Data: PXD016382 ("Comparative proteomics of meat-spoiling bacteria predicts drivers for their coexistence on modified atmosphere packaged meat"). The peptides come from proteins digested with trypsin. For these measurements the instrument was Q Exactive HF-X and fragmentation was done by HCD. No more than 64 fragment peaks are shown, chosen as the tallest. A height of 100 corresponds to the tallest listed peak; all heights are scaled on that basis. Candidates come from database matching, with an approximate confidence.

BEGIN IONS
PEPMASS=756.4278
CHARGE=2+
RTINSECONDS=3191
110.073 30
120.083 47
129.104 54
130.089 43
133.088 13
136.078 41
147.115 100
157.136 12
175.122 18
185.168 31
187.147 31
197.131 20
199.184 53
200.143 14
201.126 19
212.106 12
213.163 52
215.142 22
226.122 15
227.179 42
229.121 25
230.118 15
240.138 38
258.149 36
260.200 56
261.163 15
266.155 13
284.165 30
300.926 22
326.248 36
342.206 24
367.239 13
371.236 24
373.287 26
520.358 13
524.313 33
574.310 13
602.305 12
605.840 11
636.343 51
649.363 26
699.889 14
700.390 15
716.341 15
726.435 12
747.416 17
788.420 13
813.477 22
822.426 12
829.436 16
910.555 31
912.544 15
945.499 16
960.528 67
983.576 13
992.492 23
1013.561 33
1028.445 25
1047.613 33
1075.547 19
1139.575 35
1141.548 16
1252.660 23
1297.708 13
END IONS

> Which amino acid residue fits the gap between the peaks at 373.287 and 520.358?
A residue mass of 147.068, that of phenylalanine (F), matches the observed gap of 147.071.

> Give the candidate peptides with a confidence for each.
LTSYHNLYFLIK
P(correct): 0.99

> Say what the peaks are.
147.12 -> y1; 260.20 -> y2; 373.29 -> y3; 520.36 -> y4; 910.56 -> y7; 1047.61 -> y8; 524.31 -> y8 2+; 605.84 -> y9 2+; 1297.71 -> y10; 649.36 -> y10 2+; 699.89 -> y11 2+; 215.14 -> b2; 602.31 -> b5; 716.34 -> b6; 829.44 -> b7; 992.49 -> b8; 1139.58 -> b9; 1252.66 -> b10; 129.10 -> y1-H2O; 130.09 -> y1-NH3; 197.13 -> b2-H2O; 284.17 -> b3-H2O; 187.15 -> a2; 574.31 -> a5; 747.42 -> precursor-H2O 2+; 199.18 -> internal LI-CO; 227.18 -> internal LI; 261.16 -> internal FL; 110.07 -> Imm-H; 120.08 -> Imm-F; 136.08 -> Imm-Y; 700.39 -> y11 2+ iso1

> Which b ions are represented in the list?
b2, b5, b6, b7, b8, b9 and b10.